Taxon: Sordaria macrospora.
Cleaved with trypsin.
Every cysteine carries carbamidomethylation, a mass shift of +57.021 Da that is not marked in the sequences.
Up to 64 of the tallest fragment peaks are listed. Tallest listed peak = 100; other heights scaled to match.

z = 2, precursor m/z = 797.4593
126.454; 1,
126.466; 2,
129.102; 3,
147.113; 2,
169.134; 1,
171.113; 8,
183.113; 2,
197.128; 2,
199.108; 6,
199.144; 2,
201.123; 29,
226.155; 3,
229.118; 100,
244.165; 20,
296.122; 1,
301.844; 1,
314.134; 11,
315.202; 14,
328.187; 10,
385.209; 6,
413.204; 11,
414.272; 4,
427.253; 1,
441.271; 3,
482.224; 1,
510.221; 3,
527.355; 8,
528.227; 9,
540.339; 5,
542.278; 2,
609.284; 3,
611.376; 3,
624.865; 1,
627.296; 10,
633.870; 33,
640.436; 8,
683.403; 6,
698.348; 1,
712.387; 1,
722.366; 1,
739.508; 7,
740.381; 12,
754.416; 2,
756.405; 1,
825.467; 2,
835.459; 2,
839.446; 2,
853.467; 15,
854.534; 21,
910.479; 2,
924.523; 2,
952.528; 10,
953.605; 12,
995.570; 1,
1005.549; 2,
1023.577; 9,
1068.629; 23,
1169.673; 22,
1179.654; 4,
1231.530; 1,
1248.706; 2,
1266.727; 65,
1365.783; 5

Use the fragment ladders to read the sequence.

Converting the precursor at m/z 797.4593 (2+) to neutral mass gives 1592.904 Da.

Reading the y ions from the C-terminus, with water plus a proton (19.018) as the start:
y1 147.113: +128.095 = K
y2 244.165: +97.052 = P
y3 315.202: +71.037 = A
y4 414.272: +99.070 = V
y5 527.355: +113.083 = L/I
y6 640.436: +113.081 = L/I
y7 739.508: +99.072 = V
y8 854.534: +115.026 = D
y9 953.605: +99.071 = V
y10 1068.629: +115.024 = D
y11 1169.673: +101.044 = T
y12 1266.727: +97.054 = P
From the final y ion to the whole peptide (MH+): 327.18 = a stretch that the mass alone does not identify

b fragments, read from the N-terminus, starting with one proton (1.007):
b2 229.118: +228.111 = a gap, perhaps D + L/I, or E + V, or M + P
b3 328.187: +99.069 = V
b? 740.381: +412.194 = a stretch that the mass alone does not identify

Partial sequence: {228.111}VPTDVDVLLVAPK. Leu and Ile weigh the same, so both are written L.

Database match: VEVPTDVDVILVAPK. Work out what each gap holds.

VE accounts for the 228.111 gap (calc. 228.111).
Total: 1592.903 Da calculated, 1592.904 Da from the precursor.

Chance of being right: 99%
Labelled peaks: 129.102 y1-H2O, 147.113 y1, 169.134 int. VP-CO, 171.113 int. VA, 197.128 int. VP, 199.108 int. PT, 201.123 a2, 226.155 y2-H2O, 229.118 b2, 244.165 y2, 296.122 int. PTD-H2O, 314.134 int. PTD, 315.202 y3, 328.187 b3, 413.204 int. VPTD, 414.272 y4, 427.253 int. VDVI, 441.271 int. DVIL, 527.355 y5, 528.227 int. PTDVD, 624.865 y12-H2O^2, 627.296 int. PTDVDV, 633.870 y12^2, 640.436 y6, 683.403 y13^2, 712.387 a7, 722.366 b7-H2O, 739.508 y7, 740.381 b7, 854.534 y8, 953.605 y9, 1068.629 y10, 1169.673 y11, 1266.727 y12